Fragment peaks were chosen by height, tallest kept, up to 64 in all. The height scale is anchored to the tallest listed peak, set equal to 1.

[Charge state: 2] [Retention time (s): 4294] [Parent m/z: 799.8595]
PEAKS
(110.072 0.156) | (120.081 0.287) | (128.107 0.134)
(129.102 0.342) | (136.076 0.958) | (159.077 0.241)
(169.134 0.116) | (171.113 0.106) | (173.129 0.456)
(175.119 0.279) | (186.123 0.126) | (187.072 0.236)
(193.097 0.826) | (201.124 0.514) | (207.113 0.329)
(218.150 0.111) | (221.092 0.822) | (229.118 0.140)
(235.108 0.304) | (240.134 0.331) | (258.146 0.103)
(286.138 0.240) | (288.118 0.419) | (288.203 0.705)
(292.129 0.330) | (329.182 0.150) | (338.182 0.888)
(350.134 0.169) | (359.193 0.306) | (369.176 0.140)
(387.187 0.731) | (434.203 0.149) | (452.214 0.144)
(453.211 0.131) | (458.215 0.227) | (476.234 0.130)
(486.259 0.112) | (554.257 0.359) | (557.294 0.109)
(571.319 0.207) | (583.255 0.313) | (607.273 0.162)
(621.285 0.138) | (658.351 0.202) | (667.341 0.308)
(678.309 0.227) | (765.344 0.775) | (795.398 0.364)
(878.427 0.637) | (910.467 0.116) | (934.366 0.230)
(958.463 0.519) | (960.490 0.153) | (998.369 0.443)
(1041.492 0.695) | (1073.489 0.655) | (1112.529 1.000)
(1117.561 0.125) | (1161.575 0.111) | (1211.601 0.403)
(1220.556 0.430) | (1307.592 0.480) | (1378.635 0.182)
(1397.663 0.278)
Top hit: GYASFDYQLTDYR (50%); or GYASFDYQITDYR (50%)
Leucine and isoleucine cannot be told apart here.
Peaks accounted for under the best match: 175.12 = y1, 338.18 = y2, 453.21 = y3, 554.26 = y4, 667.34 = y5, 795.40 = y6, 958.46 = y7, 1073.49 = y8, 1220.56 = y9, 1307.59 = y10, 1378.64 = y11, 221.09 = b2, 292.13 = b3, 193.10 = a2, 350.13 = internal SFD, 120.08 = immonium F, 136.08 = immonium Y
Apparently also in the isolation window: VTGEVAYLSAMEEAK, charge 2, m/z 799.39; its peaks: 201.12 = b2, 218.15 = y2, 258.15 = b3, 387.19 = b4, 476.23 = y4, 486.26 = b5, 557.29 = b6, 607.27 = y5, 678.31 = y6, 765.34 = y7, 878.43 = y8, 1041.49 = y9, 1112.53 = y10, 1211.60 = y11, 1397.66 = y13

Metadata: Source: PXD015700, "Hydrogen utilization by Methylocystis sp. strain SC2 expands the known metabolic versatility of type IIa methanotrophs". The sample was obtained from Methylocystis hydrogenophila. Conditions of this sample: strain: SC2; material: cells. The proteins underwent trypsin digestion. Note that the instrument was Q Exactive.